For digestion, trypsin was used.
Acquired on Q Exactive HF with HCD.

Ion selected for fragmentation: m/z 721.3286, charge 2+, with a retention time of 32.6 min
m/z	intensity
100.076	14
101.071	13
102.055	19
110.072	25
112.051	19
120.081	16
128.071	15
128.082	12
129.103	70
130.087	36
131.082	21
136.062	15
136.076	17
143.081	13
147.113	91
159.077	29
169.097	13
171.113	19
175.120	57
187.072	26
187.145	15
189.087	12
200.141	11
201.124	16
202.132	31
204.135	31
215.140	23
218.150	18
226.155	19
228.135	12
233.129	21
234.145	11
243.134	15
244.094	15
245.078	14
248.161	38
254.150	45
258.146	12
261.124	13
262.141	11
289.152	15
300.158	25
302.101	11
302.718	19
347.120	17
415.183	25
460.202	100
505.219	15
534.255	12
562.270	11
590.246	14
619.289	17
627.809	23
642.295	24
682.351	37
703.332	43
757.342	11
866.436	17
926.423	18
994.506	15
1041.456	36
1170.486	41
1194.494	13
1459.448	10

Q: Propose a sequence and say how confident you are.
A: GTLEDEDYRDTK [confident]

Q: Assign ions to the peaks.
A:
102.055 immonium E
129.103 y1-H2O
130.087 y1-NH3
131.082 a2
136.076 immonium Y
147.113 y1
159.077 b2
248.161 y2
254.150 b3-H2O
642.295 y10++
682.351 y5
926.423 y7
1041.456 y8
1170.486 y9
1194.494 b10